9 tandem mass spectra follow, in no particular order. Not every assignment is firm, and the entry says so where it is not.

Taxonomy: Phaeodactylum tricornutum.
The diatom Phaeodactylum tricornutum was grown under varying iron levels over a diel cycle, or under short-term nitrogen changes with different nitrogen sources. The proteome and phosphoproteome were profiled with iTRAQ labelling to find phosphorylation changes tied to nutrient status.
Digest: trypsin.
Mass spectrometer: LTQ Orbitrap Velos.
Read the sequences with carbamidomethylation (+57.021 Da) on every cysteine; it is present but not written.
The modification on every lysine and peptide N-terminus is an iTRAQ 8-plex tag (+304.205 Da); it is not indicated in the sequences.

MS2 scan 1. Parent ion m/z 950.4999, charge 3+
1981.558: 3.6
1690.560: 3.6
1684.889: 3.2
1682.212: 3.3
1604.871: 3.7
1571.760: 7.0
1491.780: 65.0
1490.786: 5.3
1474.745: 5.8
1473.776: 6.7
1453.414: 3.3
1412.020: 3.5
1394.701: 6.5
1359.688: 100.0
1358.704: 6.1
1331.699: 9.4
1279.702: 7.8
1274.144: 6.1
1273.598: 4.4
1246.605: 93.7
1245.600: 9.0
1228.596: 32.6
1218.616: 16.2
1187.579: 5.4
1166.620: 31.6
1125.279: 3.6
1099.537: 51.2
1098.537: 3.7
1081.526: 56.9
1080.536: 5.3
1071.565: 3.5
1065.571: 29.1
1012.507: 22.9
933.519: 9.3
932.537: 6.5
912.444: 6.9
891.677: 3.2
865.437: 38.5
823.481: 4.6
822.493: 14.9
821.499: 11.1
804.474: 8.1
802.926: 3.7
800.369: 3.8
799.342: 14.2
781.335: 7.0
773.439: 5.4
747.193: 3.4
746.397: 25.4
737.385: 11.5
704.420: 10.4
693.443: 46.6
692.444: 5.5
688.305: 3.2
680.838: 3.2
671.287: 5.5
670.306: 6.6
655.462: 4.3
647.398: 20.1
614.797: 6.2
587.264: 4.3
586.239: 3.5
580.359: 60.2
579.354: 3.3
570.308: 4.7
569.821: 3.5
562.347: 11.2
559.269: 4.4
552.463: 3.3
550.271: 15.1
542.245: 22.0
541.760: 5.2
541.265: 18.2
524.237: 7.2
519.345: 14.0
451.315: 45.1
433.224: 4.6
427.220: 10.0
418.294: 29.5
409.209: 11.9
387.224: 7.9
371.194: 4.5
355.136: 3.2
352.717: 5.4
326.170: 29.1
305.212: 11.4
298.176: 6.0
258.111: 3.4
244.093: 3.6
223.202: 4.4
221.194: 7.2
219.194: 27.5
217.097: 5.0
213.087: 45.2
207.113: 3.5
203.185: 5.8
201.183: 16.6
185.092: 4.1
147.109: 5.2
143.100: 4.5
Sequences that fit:
1. LTQGCFSFLPDLTDQQ[Deamidated]IEK	60%
2. LTQGCFSFLPDLTDQ[Deamidated]QIEK	35%
The peaks do not settle the modification site.
Identified fragments for the first candidate: {"185.092": "internal PD-28", "213.087": "internal PD", "244.093": "internal DQ", "305.212": "intact tag", "326.170": "internal LPD", "371.194": "internal QQ[Deamidated]I", "418.294": "b1", "427.220": "internal PDLT", "451.315": "y1", "519.345": "b2", "542.245": "internal PDLTD", "562.347": "y2-18", "580.359": "y2", "647.398": "b3", "670.306": "internal PDLTDQ", "693.443": "y3", "704.420": "b4", "737.385": "y10-18^2+", "746.397": "y10^2+", "802.926": "y11^2+", "804.474": "y4-18", "822.493": "y4", "932.537": "y5-18", "933.519": "y5-17", "1065.571": "y6", "1080.536": "b7-18", "1081.526": "b7-17", "1098.537": "b7", "1166.620": "y7", "1228.596": "b8-17", "1245.600": "b8", "1279.702": "y8", "1358.704": "b9", "1473.776": "y10-18", "1474.745": "y10-17", "1491.780": "y10", "1604.871": "y11"}

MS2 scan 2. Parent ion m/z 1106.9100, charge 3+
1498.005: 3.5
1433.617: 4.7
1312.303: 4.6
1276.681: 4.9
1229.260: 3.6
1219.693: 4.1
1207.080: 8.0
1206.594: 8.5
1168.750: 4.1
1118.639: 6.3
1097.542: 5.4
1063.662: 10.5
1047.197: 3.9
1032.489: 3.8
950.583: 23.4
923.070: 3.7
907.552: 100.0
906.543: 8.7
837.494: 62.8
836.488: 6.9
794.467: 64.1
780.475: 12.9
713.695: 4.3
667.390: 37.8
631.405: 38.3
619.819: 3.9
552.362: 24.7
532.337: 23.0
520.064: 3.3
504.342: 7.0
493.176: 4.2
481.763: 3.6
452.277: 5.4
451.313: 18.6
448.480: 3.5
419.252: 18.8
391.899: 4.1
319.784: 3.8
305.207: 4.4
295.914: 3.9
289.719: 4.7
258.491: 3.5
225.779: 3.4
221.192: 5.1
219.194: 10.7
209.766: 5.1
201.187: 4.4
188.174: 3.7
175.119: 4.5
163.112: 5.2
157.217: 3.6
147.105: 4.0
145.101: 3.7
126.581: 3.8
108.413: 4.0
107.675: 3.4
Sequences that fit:
1. NIVYLPNTGGGN[Deamidated]GSSGGGSNM[Oxidation]LLGIDTK	65%
2. NIVYLPNTGGGNGSSGGGSNM[Oxidation]LLGIDTK selected as M+1	15%
3. NIVYLPNTGGGNGSSGGGSN[Deamidated]M[Oxidation]LLGIDTK	10%
The extra dalton could be deamidation or an isotope peak.
Identified fragments for the first candidate: {"419.252": "b1", "451.313": "y1", "504.342": "a2", "532.337": "b2", "552.362": "y2", "631.405": "b3", "667.390": "y3", "780.475": "y4", "794.467": "b4", "837.494": "y5", "907.552": "b5", "950.583": "y6", "1063.662": "y7", "1118.639": "b7", "1219.693": "b8"}

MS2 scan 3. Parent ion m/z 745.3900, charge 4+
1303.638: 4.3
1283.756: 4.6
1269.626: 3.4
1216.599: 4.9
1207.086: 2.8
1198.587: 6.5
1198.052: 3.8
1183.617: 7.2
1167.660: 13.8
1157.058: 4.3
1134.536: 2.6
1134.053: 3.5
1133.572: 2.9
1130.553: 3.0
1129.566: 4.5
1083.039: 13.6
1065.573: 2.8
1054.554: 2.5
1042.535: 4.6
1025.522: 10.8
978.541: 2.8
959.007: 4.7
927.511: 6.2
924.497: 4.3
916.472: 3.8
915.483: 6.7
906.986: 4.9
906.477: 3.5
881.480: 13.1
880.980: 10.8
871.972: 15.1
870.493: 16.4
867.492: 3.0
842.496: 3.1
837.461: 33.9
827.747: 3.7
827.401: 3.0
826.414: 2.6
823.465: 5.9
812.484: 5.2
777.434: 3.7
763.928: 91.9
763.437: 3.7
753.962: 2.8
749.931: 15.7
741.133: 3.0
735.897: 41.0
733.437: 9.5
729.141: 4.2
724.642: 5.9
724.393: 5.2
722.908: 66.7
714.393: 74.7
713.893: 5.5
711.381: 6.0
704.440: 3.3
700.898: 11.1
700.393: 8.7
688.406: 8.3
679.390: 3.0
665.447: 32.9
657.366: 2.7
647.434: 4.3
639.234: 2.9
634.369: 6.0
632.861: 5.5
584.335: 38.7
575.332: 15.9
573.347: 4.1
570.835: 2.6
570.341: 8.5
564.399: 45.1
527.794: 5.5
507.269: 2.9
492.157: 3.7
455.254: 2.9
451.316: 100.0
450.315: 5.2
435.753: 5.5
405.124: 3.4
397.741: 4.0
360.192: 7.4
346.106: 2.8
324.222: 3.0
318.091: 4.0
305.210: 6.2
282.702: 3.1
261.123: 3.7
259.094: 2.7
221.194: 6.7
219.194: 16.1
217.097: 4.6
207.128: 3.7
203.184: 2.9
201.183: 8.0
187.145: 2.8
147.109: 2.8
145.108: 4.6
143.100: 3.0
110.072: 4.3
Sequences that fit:
1. SLEVHPSLPYVFSSSDDM[Oxidation]TIK selected as M+2	99%
Modifications: oxidation on M18 | Share of listed intensity explained: 65% | Residues whose order the peaks leave open: S1-E3, P6-S7
Identified fragments: {"110.072": "imm. H", "261.123": "internal PY", "282.702": "y2^2+", "305.210": "intact tag", "318.091": "internal SDD", "324.222": "y3-18^2+", "360.192": "internal PYV", "397.741": "y4-18^2+", "405.124": "internal SSDD", "435.753": "b5^2+", "451.316": "y1", "455.254": "y5-18^2+", "527.794": "b7^2+", "564.399": "y2", "575.332": "b8-18^2+", "584.335": "b8^2+", "632.861": "b9^2+", "634.369": "b3", "647.434": "y3-18", "665.447": "y3", "714.393": "b10^2+", "733.437": "b4", "763.928": "b11^2+", "812.484": "y4", "837.461": "b12^2+", "842.496": "a5", "870.493": "b5", "871.972": "b13-18^2+", "880.980": "b13^2+", "881.480": "b13^2+ 13C", "915.483": "b14-18^2+", "924.497": "b14^2+", "927.511": "y5", "959.007": "b15-18^2+", "978.541": "y6-64", "1025.522": "b16^2+", "1042.535": "y6", "1065.573": "y7-64", "1083.039": "b17^2+", "1129.566": "y7", "1167.660": "b8", "1198.587": "y8-18", "1207.086": "b19^2+", "1216.599": "y8", "1303.638": "y9"}

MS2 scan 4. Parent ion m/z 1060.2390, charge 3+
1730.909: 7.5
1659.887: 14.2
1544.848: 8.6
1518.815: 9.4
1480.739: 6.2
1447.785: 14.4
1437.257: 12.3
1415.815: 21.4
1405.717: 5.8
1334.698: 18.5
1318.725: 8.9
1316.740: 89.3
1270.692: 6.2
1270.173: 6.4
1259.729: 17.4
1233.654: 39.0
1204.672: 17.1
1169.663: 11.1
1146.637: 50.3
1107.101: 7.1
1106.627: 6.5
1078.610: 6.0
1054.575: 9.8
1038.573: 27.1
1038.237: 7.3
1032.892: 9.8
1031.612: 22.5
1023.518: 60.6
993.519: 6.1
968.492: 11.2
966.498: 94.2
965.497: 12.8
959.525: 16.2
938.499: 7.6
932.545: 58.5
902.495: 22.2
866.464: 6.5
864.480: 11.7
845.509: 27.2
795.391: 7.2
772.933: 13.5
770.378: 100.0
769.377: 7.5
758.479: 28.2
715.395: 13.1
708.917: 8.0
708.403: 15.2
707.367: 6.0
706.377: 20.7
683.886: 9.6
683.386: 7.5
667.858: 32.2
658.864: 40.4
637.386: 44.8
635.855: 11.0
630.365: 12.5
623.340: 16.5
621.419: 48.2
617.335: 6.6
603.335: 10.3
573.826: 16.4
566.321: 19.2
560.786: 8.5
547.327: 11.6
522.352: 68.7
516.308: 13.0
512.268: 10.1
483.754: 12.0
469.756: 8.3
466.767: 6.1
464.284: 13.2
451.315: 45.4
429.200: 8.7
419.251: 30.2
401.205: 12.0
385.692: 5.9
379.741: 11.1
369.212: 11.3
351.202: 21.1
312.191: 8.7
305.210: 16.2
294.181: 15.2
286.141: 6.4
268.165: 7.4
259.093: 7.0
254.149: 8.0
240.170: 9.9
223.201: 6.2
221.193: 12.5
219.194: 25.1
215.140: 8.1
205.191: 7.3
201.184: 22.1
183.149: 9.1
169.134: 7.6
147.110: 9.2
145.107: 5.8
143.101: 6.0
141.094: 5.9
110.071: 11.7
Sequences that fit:
1. NFGM[Oxidation]PVGPITLADEVGIDVSSHVAK selected as M+1	99%
Modifications: oxidation on M4 | Share of listed intensity explained: 71% | Residues whose order the peaks leave open: P5-V6, P8-I9
Identified fragments: {"110.071": "imm. H", "215.140": "internal IT", "254.149": "internal PVG", "268.165": "internal GPI", "294.181": "internal PIT-18", "305.210": "intact tag", "312.191": "internal PIT", "351.202": "internal PVGP", "369.212": "internal GPIT", "379.741": "y4^2+", "419.251": "b1", "451.315": "y1", "464.284": "internal PVGPI", "466.767": "y6^2+", "516.308": "y7^2+", "522.352": "y2", "566.321": "b2", "573.826": "y8^2+", "621.419": "y3", "623.340": "b3", "630.365": "y9^2+", "658.864": "y10^2+", "706.377": "b4-64", "708.403": "y11^2+", "758.479": "y4", "770.378": "b4", "772.933": "y12^2+", "845.509": "y5", "902.495": "b6-64", "932.545": "y6", "938.499": "a6", "959.525": "b7-64", "966.498": "b6", "1023.518": "b7", "1031.612": "y7", "1038.573": "precursor-64^3+", "1146.637": "y8", "1169.663": "b9-64", "1204.672": "y21^2+", "1233.654": "b9", "1259.729": "y9", "1316.740": "y10", "1334.698": "b10", "1415.815": "y11", "1447.785": "b11", "1518.815": "b12", "1544.848": "y12", "1659.887": "y13", "1730.909": "y14"}

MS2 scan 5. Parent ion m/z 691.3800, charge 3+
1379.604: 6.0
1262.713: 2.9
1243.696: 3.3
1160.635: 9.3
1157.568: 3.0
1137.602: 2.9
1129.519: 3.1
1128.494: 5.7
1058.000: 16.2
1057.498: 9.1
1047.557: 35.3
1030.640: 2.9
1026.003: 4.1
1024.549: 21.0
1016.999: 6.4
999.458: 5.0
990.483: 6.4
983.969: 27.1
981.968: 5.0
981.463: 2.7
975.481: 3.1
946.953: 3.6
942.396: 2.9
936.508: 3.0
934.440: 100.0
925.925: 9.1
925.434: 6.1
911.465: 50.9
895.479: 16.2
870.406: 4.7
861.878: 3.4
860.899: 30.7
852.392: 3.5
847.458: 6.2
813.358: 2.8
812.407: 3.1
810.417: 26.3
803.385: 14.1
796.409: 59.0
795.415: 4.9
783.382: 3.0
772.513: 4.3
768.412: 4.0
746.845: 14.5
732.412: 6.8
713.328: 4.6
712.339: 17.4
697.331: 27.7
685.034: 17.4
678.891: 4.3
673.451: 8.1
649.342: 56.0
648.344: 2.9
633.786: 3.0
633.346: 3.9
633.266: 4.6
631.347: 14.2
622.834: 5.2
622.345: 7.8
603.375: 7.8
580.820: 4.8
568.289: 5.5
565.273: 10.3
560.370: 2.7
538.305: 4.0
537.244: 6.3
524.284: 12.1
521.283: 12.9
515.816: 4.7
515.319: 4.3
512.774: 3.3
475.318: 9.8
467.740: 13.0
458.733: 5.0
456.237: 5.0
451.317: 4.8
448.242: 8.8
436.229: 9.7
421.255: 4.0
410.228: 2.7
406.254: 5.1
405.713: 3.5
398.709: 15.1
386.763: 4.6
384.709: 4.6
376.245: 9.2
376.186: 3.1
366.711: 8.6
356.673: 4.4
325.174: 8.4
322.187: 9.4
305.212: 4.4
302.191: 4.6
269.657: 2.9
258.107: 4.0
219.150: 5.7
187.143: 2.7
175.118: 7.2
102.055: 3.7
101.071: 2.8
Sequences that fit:
1. AVGAESDLLTLEM[Oxidation]VFR selected as M+1	99%
Modifications: oxidation on M13 | Share of listed intensity explained: 28% | Residues whose order the peaks leave open: G3-A4, S6-L8
Identified fragments: {"102.055": "imm. E", "175.118": "y1", "258.107": "internal GAE", "305.212": "intact tag", "322.187": "y2", "376.245": "b1", "405.713": "y6^2+", "421.255": "y3", "456.237": "y7^2+", "475.318": "b2", "512.774": "y8^2+", "568.289": "y4", "603.375": "b4", "685.034": "precursor-18^3+", "697.331": "y5", "732.412": "b5", "810.417": "y6", "911.465": "y7", "1024.549": "y8", "1047.557": "b8", "1160.635": "b9", "1243.696": "b10-18"}

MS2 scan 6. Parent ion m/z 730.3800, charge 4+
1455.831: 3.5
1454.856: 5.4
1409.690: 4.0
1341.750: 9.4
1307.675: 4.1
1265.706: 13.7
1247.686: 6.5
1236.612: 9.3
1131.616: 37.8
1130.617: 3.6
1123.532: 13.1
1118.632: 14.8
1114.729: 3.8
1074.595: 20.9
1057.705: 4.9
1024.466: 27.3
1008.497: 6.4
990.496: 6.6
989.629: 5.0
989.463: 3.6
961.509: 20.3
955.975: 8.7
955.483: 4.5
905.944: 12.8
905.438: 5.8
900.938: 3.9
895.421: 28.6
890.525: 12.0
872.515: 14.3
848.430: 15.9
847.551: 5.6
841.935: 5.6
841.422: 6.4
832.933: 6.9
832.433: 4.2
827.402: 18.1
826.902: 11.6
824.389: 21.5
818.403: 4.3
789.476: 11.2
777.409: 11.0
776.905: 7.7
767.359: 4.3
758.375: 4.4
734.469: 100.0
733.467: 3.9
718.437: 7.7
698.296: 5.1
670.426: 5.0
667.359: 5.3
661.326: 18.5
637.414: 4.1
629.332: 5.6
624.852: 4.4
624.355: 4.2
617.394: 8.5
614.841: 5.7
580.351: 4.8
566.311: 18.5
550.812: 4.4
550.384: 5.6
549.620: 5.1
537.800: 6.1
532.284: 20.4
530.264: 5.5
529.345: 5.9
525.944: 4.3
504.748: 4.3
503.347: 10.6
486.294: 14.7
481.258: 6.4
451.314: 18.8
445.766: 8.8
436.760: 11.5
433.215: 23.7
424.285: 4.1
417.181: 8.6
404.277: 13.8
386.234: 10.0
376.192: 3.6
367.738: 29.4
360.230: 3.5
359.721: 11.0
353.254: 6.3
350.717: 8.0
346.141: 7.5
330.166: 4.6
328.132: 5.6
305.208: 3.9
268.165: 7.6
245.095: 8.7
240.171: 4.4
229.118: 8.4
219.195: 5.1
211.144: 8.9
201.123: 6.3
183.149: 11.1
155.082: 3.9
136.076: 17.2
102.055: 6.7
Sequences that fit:
1. VVNTATVEFPM[Oxidation]TALVEAYQ[Deamidated]VGNSR selected as M+1	90%
Modifications: oxidation on M11 and deamidation on Q19 | Share of listed intensity explained: 37% | Residues whose order the peaks leave open: V7-E8, P10-T12, N22-R24
Identified fragments: {"102.055": "imm. E", "136.076": "imm. Y", "328.132": "internal PM[Oxidation]T-18", "330.166": "internal TVE", "346.141": "internal PM[Oxidation]T", "376.192": "y3", "404.277": "b1", "417.181": "internal PM[Oxidation]TA", "433.215": "y4", "503.347": "b2", "530.264": "internal PM[Oxidation]TAL", "532.284": "y5", "617.394": "b3", "629.332": "internal PM[Oxidation]TALV", "661.326": "y6", "718.437": "b4", "789.476": "b5", "824.389": "y7", "826.902": "y15^2+", "827.402": "y15^2+ 13C", "872.515": "b6-18", "890.525": "b6", "895.421": "y8", "1024.466": "y9", "1118.632": "b8", "1123.532": "y10", "1236.612": "y11", "1247.686": "b9-18", "1265.706": "b9", "1307.675": "y12"}

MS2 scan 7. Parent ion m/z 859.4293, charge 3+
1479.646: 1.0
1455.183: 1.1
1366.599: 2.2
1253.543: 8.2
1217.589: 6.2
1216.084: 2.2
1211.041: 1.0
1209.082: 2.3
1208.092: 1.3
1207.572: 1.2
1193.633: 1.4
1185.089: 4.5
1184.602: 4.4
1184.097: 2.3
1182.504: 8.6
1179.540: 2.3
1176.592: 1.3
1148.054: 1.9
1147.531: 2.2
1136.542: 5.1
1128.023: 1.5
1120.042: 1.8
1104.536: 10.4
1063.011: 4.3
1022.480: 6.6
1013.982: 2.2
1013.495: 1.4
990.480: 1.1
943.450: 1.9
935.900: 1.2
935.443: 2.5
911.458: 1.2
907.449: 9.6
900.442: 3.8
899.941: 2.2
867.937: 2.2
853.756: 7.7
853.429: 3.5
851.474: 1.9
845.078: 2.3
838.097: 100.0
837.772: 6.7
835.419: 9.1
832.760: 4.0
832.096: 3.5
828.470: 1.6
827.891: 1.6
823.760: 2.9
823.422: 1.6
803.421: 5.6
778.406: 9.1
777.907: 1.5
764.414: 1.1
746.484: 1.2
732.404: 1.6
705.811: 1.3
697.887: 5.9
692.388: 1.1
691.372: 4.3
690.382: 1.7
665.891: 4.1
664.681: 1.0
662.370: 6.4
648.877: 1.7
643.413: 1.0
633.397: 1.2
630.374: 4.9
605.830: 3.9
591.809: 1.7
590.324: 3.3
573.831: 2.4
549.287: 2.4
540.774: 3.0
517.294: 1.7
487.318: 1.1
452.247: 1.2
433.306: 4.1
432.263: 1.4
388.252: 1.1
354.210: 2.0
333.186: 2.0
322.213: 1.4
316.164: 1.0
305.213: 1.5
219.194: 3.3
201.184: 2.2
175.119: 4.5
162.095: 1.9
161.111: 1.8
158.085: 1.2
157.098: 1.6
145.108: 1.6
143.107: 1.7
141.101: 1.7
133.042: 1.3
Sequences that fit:
1. M[Oxidation]VRP[Oxidation]GYGLLACDESTGTVGTR	70%
2. another sequence or form	30%
Identified fragments: {"133.042": "imm. C(cam)", "175.119": "y1", "305.213": "intact tag", "316.164": "y3-17", "333.186": "y3", "354.210": "b3^2+", "432.263": "y4", "452.247": "b1", "487.318": "b2-64", "540.774": "b7-17^2+", "549.287": "b7^2+", "590.324": "y6", "605.830": "b8^2+", "662.370": "b9^2+", "690.382": "b3-17", "691.372": "y7", "697.887": "b10^2+", "777.907": "b11^2+", "778.406": "y8", "835.419": "b12^2+", "838.097": "precursor-64^3+", "853.429": "precursor-18^3+", "853.756": "precursor-17^3+", "899.941": "b13^2+", "900.442": "b13^2+ 13C", "907.449": "y9", "935.443": "y18^2+", "943.450": "b14^2+", "1013.495": "y19^2+", "1013.982": "b16-17^2+", "1022.480": "y10", "1063.011": "y20^2+", "1182.504": "y11", "1193.633": "b8-17", "1253.543": "y12"}

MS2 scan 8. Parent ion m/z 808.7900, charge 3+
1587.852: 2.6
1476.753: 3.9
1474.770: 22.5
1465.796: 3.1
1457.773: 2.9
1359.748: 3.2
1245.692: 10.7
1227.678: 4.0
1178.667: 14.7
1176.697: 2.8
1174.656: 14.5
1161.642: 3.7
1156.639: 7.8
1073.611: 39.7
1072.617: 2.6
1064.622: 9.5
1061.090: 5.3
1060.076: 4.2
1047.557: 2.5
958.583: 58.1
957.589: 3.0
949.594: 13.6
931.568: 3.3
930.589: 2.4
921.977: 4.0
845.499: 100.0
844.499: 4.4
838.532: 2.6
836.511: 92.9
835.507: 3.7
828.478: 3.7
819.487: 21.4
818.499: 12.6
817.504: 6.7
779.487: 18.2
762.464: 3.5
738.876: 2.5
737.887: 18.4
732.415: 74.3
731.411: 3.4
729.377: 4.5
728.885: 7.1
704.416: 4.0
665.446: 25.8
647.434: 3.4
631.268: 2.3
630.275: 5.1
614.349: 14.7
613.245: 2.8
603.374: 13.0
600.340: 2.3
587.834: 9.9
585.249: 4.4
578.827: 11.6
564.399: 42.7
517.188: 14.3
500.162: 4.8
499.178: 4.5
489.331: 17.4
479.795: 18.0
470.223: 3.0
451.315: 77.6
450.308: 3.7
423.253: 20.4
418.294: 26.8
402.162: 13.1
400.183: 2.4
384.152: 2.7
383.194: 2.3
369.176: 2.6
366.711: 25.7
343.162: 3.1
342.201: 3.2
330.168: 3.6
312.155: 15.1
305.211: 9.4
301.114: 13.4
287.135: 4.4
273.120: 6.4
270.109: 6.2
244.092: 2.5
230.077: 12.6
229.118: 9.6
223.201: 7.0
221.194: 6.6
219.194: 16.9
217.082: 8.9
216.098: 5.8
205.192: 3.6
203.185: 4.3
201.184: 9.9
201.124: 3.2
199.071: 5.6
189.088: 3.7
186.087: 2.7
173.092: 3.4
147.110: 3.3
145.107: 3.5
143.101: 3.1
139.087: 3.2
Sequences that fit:
1. LANEIIDTANDIGNTIK selected as M+1	99%
Modifications: only the fixed ones | Share of listed intensity explained: 73% | Residues whose order the peaks leave open: none
Identified fragments: {"173.092": "internal TA", "186.087": "internal AN", "189.088": "internal DT-28", "199.071": "internal DT-18", "201.124": "internal ID-28", "216.098": "internal NT", "217.082": "internal DT", "229.118": "internal ID", "230.077": "internal ND", "244.092": "internal NE", "273.120": "internal GNT", "287.135": "internal TAN", "301.114": "internal AND", "305.211": "intact tag", "342.201": "internal IID", "343.162": "internal NDI", "400.183": "internal NDIG", "402.162": "internal DTAN", "418.294": "b1", "451.315": "y1", "489.331": "b2", "564.399": "y2", "603.374": "b3", "647.434": "y3-18", "665.446": "y3", "704.416": "a4", "732.415": "b4", "762.464": "y4-17", "779.487": "y4", "817.504": "a5", "818.499": "y5-18", "819.487": "y5-17", "828.478": "b5-17", "836.511": "y5", "845.499": "b5", "930.589": "a6", "949.594": "y6", "958.583": "b6", "1064.622": "y7", "1073.611": "b7", "1156.639": "b8-18", "1161.642": "y8-17", "1174.656": "b8", "1178.667": "y8", "1227.678": "b9-18", "1245.692": "b9", "1359.748": "b10", "1474.770": "b11", "1587.852": "b12"}

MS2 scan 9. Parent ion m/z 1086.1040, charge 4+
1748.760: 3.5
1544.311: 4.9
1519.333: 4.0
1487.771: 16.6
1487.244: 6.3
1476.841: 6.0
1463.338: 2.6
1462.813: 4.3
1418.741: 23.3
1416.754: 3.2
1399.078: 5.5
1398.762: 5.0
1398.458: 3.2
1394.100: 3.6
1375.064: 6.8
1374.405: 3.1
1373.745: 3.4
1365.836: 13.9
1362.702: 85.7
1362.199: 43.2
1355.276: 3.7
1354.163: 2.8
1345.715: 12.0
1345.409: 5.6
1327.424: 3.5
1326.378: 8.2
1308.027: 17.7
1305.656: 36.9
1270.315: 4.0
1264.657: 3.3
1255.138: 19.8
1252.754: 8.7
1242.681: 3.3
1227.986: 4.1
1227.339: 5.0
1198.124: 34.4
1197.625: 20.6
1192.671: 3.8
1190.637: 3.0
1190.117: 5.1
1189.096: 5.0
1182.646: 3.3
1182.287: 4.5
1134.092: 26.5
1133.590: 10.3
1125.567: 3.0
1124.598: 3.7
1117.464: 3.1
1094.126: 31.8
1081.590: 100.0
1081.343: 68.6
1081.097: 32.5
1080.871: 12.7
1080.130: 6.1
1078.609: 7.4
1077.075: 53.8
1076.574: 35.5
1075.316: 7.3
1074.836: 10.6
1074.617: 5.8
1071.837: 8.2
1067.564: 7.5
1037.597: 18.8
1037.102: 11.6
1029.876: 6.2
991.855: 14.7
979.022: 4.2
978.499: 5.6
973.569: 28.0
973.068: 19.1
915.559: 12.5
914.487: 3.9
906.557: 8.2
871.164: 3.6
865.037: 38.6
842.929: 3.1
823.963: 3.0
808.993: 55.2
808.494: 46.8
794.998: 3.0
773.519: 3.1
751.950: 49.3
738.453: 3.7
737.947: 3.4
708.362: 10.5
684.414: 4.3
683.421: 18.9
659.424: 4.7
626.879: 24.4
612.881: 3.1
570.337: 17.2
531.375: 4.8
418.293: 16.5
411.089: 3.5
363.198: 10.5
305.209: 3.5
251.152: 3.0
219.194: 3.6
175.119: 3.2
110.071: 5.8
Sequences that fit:
1. IIQHTLEIIHLLTDQNPVQVVVDAIINSGPREDSTR selected as M+3	98%
Modifications: only the fixed ones | Share of listed intensity explained: 79% | Residues whose order the peaks leave open: Q3-E7, P17-V18, V22-D23, A24-P30, R31-D33, S34-T35
Identified fragments: {"110.071": "imm. H", "175.119": "y1", "251.152": "internal IH", "363.198": "y3", "418.293": "b1", "531.375": "b2", "570.337": "b7^2+", "626.879": "b8^2+", "683.421": "b9^2+", "708.362": "y13^2+", "751.950": "b10^2+", "808.494": "b11^2+", "808.993": "b11^2+ 13C", "865.037": "b12^2+", "906.557": "b13-18^2+", "914.487": "y17^2+", "915.559": "b13^2+", "973.068": "b14^2+", "973.569": "b14^2+ 13C", "978.499": "y18^2+", "991.855": "y27^3+", "1037.102": "b15^2+", "1037.597": "b15^2+ 13C", "1067.564": "y20-18^2+", "1076.574": "y20^2+", "1077.075": "y20^2+ 13C", "1081.097": "precursor-17^4+", "1081.343": "precursor-17^4+ 13C", "1081.590": "precursor-17^4+ 13C2", "1094.126": "b16^2+", "1124.598": "y21-18^2+", "1133.590": "y21^2+", "1134.092": "y21^2+ 13C", "1189.096": "y22-17^2+", "1192.671": "b30^3+", "1197.625": "y22^2+", "1198.124": "y22^2+ 13C", "1252.754": "b8", "1255.138": "y23^2+", "1305.656": "y24^2+", "1355.276": "b21^2+", "1362.199": "y25^2+", "1362.702": "y25^2+ 13C", "1365.836": "b9", "1418.741": "y26^2+"}